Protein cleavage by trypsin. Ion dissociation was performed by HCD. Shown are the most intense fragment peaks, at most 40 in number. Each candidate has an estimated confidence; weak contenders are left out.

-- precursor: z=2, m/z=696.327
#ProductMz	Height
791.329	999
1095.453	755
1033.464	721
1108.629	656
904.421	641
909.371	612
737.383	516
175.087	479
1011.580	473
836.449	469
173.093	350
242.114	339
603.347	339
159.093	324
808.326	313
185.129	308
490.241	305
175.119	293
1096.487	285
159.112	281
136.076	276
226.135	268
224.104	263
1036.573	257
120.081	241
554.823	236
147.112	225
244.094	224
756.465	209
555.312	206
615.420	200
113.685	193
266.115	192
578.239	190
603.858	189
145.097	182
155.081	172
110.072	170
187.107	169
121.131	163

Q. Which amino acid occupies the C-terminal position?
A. R, that is, arginine.

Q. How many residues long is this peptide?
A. A total of 12 residues.

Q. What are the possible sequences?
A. ATSVELGEDWER
Estimated probability: 0.99
Next best: nothing close

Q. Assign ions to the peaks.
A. y6 791.329, y8 1033.464, y7 904.421, b2 173.093, b3-H2O 242.114, imm. W 159.093, y3 490.241, y1 175.119, a2 145.097, b2-H2O 155.081

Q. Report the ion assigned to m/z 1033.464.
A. You are looking at y8 at m/z 1033.464, which corresponds to the last 8 residues (ELGEDWER), charge 1+.

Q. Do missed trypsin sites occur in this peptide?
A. Zero.

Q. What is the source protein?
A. Spectrin alpha chain, erythrocytic 1 (SPTA1, P02549), residues 181 to 192.

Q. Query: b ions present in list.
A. b2.